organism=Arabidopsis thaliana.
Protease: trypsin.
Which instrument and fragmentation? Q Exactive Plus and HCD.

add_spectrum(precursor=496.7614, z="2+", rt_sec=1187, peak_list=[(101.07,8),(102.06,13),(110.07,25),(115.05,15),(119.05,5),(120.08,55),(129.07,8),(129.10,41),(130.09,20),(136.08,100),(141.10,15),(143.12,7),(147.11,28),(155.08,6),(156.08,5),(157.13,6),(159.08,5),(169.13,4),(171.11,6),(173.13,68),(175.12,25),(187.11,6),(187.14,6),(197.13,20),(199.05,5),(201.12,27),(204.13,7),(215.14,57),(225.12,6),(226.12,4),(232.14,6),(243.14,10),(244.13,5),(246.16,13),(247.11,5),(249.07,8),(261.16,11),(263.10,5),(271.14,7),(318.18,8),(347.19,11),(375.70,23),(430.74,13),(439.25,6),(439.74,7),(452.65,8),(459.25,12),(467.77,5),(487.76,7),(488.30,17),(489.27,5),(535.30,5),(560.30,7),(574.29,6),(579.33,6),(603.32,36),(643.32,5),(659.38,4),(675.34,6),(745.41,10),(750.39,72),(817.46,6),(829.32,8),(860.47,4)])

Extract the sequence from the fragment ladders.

Precursor m/z 496.7614 at 2+ works out to 991.508 Da neutral mass.

y ladder (C-terminus first), start = water + proton (19.018):
y1 175.12: +156.10 = R
y2 246.16: +71.04 = A
y(n) 488.30: +242.14 = a gap that may be E + L/I, or K + N (this step gives no order)
y(n) 603.32: +115.02 = D
y(n) 750.39: +147.07 = F
From: last y ion; to: whole peptide (MH+); difference: 242.13 = a gap that may be E + L/I, or K + N (this step gives no order)

Putting the steps together: (242.13 Da)FD(242.14 Da)AR. This is not a full sequence.

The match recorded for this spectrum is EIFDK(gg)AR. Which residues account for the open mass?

242.13 Da is EI, whose residues add up to 242.127.
242.14 Da is K(gg), whose residues add up to 242.138.
The peptide's calculated mass is 991.509 Da.

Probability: 98%
Marked peaks: 102.06: a1, 120.08: F immonium, 175.12: y1, 215.14: a2, 225.12: b2-H2O, 243.14: b2, 246.16: y2, 375.70: y5++, 487.76: prec-H2O++, 488.30: y3, 603.32: y4, 750.39: y5